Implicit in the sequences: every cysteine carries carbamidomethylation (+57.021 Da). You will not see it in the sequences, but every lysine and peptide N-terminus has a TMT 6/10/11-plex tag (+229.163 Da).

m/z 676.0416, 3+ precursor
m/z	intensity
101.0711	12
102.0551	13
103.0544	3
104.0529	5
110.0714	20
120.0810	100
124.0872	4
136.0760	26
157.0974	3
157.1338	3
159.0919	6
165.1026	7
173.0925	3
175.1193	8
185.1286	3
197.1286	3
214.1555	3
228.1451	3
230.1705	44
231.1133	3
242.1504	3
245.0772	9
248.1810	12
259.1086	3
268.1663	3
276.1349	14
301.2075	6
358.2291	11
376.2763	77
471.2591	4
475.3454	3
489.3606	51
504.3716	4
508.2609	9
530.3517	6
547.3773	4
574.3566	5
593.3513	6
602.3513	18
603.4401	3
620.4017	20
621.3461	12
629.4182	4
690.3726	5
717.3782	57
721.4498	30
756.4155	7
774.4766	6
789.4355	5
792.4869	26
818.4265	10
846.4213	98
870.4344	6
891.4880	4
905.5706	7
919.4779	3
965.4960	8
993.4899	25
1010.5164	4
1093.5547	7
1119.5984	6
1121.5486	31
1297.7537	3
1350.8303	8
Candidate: AGPFDEFQIATMLK, high
PTMs: only the fixed ones
Monoisotopic mass: 2025.1011 Da
Precursor mass error: +0.9 ppm
Explained intensity: 77%
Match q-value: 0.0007
From protein: Serine/threonine-protein kinase 26 (STK26, Q9P289)
Precursor neutral mass: 2025.103 Da
Peaks accounted for:
101.0711	12	immonium Q
102.0551	13	immonium E
103.0544	3	?
104.0529	5	immonium M
110.0714	20	?
120.0810	100	immonium F
124.0872	4	?
136.0760	26	?
157.0974	3	?
157.1338	3	int. IA-CO
159.0919	6	?
165.1026	7	?
173.0925	3	int. AT
175.1193	8	?
185.1286	3	int. IA
197.1286	3	?
214.1555	3	int. QI-CO
228.1451	3	?
230.1705	44	tag ion
231.1133	3	?
242.1504	3	int. QI
245.0772	9	int. DE
248.1810	12	?
259.1086	3	?
268.1663	3	?
276.1349	14	int. FQ
301.2075	6	b1
358.2291	11	b2
376.2763	77	y1
471.2591	4	?
475.3454	3	?
489.3606	51	y2
504.3716	4	?
508.2609	9	?
530.3517	6	?
547.3773	4	?
574.3566	5	a4
593.3513	6	?
602.3513	18	b4
603.4401	3	?
620.4017	20	y3
621.3461	12	?
629.4182	4	?
690.3726	5	?
717.3782	57	b5
721.4498	30	y4
756.4155	7	?
774.4766	6	y5-H2O
789.4355	5	?
792.4869	26	y5
818.4265	10	a6
846.4213	98	b6
870.4344	6	?
891.4880	4	?
905.5706	7	y6
919.4779	3	?
965.4960	8	a7
993.4899	25	b7
1010.5164	4	?
1093.5547	7	a8
1119.5984	6	?
1121.5486	31	b8
1297.7537	3	?
1350.8303	8	?

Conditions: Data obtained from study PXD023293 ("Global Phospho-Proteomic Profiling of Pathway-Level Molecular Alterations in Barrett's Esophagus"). This one is from Homo sapiens. Recorded for this sample: material: esophageal biopsy; multiplexed: Barrett's esophagus, paired adjacent normal and non-Barrett's control biopsies. Cleaved with trypsin. Analysis was carried out on Q Exactive HF-X. The peak lists were processed by MaxQuant, which moves fragments of known charge to their 1+ m/z.